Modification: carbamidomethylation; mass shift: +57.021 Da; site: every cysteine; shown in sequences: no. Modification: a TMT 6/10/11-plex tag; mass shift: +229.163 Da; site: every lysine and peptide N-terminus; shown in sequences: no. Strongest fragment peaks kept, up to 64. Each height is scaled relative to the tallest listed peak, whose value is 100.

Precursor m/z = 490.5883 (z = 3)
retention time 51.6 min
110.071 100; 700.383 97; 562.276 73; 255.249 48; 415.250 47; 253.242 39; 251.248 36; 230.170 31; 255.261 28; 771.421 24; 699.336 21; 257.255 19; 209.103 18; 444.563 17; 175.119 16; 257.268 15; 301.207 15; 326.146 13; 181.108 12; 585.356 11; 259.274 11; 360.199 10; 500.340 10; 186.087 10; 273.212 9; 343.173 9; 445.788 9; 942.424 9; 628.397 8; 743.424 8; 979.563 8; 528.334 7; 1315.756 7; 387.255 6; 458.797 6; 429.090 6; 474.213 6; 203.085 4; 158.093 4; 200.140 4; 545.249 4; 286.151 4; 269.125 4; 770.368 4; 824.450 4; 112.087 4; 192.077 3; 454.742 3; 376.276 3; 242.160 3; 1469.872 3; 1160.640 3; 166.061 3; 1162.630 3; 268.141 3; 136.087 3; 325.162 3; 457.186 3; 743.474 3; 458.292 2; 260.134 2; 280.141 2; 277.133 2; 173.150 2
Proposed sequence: ANIGDAHAMGQR (0.99)
Mods: only the fixed ones
Bonds covered: 9 of 11
Source protein: alanine transaminase (A0A3Q2CKY3)
Protein positions: 569-580
Neutral mass: 1468.743 Da
Identified fragments: 110.071 (imm(H)) | 112.087 (imm(R-NH3)) | 158.093 (y1-NH3) | 175.119 (y1) | 181.108 (AH-CO internal) | 186.087 (GQ internal) | 203.085 (AM internal) | 209.103 (AH internal) | 230.170 (whole tag) | 273.212 (a1) | 280.141 (AHA internal) | 286.151 (y2-NH3) | 301.207 (b1) | 343.173 (y3-NH3) | 360.199 (y3) | 387.255 (a2) | 415.250 (b2) | 454.742 (b7 2+) | 474.213 (y4-NH3) | 500.340 (a3) | 528.334 (b3) | 545.249 (y5-NH3) | 562.276 (y5) | 585.356 (b4) | 699.336 (y6) | 700.383 (b5) | 743.424 (a6) | 770.368 (y7) | 771.421 (b6) | 942.424 (y9)

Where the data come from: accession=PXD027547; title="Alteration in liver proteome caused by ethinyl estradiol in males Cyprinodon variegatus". The sample was prepared from Cyprinodon variegatus. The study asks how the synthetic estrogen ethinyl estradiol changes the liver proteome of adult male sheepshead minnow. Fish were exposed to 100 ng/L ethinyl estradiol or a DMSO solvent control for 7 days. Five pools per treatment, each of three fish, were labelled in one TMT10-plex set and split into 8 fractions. Sample details: run type: fraction series; material: liver; sex: male; TMT mix: 5 ethinyl estradiol 100 ng/L pools and 5 solvent control (DMSO) pools; time: 7 days exposure. Digested with trypsin. Mass spectrometer used: LTQ Orbitrap Elite.